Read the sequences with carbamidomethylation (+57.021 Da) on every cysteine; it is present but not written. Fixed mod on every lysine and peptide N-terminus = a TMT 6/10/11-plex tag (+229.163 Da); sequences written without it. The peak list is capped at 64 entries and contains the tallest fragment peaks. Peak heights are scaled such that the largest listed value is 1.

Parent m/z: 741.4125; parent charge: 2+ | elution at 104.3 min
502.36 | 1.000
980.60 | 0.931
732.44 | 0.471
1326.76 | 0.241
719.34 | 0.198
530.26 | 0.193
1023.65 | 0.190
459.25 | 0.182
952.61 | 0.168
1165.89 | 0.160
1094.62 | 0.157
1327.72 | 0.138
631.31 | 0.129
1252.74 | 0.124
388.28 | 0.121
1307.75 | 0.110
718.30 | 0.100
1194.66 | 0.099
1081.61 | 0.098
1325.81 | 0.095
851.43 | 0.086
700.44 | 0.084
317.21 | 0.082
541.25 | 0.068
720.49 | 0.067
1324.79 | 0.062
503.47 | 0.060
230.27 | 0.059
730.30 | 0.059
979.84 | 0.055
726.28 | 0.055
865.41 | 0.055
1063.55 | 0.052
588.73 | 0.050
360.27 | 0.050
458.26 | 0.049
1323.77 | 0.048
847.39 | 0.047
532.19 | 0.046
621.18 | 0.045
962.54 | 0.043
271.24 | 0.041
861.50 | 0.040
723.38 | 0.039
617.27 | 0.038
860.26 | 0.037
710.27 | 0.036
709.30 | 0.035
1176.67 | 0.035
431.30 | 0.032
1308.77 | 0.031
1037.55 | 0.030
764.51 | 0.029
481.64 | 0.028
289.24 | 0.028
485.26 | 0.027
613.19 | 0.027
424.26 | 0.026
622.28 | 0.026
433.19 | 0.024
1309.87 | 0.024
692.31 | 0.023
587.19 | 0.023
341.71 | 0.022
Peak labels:
502.36	y4
617.27	y5
764.51	y6
851.43	y7
952.61	y8
1023.65	y9
1094.62	y10
1165.89	y11
317.21	b1
388.28	b2
459.25	b3
530.26	b4
631.31	b5
718.30	b6
865.41	b7
980.60	b8
1081.61	b9
1194.66	b10
1307.75	b11
271.24	y2-NH3
485.26	y4-NH3
700.44	b6-H2O
847.39	b7-H2O
962.54	b8-H2O
1063.55	b9-H2O
1176.67	b10-H2O
289.24	a1
360.27	a2
431.30	a3
732.44	precursor-H2O 2+
503.47	y4 13C
1308.77	b11 13C
Proposed peptide: SAAATSFDTLLR (confident, 99%)
PTMs: only the fixed ones
Elemental formula: C62[13C]4H109N16[15N]O21
Theoretical neutral mass: 1480.8088 Da
Bond coverage: 11 of 11
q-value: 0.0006
Protein: Stalled ribosome sensor GCN1-like HEAT repeats region domain-containing protein (PAPYR_2126, A0ABQ8UUW6)
Residues: 330-341
Species: Paratrimastix pyriformis
Precursor neutral mass: 1480.810 Da
Order not fixed by the main ion series: none

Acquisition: This one is from Paratrimastix pyriformis. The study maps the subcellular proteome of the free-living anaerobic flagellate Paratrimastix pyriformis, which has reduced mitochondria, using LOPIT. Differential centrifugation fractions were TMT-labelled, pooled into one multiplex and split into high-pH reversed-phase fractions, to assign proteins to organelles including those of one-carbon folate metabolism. Differential centrifugation fractions (9 pellets plus cytosol); SP3 trypsin digestion; TMT10plex labelling; pooled and high-pH reversed-phase fractionated into 8 fractions; nanoLC on 50 cm EASY-Spray column, Orbitrap Fusion SPS-MS3. Sample details: material: cells; tmt channels: differential centrifugation subcellular fractions (LOPIT). Digested with trypsin. Peptides were fragmented with CID and the spectra were recorded on Orbitrap Fusion. The fragment scans are low resolution (about ±0.5 m/z).